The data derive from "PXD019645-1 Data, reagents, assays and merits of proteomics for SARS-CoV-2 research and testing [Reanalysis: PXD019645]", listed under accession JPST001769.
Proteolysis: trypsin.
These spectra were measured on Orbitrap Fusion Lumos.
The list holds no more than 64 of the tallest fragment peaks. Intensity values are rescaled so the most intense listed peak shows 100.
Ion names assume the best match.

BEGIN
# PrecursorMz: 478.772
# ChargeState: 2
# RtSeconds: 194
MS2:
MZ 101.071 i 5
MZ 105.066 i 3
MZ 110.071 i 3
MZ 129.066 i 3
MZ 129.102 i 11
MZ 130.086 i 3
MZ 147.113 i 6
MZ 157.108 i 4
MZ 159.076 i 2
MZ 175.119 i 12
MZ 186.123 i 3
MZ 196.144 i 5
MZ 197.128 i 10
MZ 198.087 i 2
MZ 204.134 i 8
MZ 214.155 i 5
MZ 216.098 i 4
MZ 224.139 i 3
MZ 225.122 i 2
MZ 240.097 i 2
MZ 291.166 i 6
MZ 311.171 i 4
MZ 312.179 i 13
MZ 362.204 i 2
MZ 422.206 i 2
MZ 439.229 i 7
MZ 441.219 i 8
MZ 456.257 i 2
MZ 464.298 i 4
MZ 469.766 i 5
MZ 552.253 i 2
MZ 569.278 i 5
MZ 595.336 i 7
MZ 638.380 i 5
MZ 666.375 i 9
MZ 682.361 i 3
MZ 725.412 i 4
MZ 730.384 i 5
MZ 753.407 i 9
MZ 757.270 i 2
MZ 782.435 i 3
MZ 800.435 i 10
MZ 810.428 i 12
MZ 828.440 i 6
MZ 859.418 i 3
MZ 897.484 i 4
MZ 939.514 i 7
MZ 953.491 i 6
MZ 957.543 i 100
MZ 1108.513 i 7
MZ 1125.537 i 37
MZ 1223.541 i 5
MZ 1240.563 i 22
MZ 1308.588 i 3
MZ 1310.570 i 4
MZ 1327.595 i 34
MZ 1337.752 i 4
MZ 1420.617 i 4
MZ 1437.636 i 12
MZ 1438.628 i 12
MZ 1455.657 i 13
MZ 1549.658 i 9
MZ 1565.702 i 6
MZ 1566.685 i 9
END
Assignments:
* 129.102 = y1-H2O
* 130.086 = y1-NH3
* 147.113 = y1
* 186.123 = y2-H2O
* 204.134 = y2
* 224.139 = b4-NH3^2
* 291.166 = y3
* 362.204 = y4
* 464.298 = b4
* 469.766 = precursor-H2O^2
* 595.336 = b5
* 638.380 = a6
* 666.375 = b6
* 725.412 = a7
* 753.407 = b7
* 782.435 = a8
* 800.435 = y8
* 810.428 = b8
Leading candidate: RPPLMASGK
P(correct): 0.99
Elemental formula: C41H73N13O11S; Intensity explained: 21%; Backbone bonds with an ion: 6 of 8; Measured neutral mass: 955.529 Da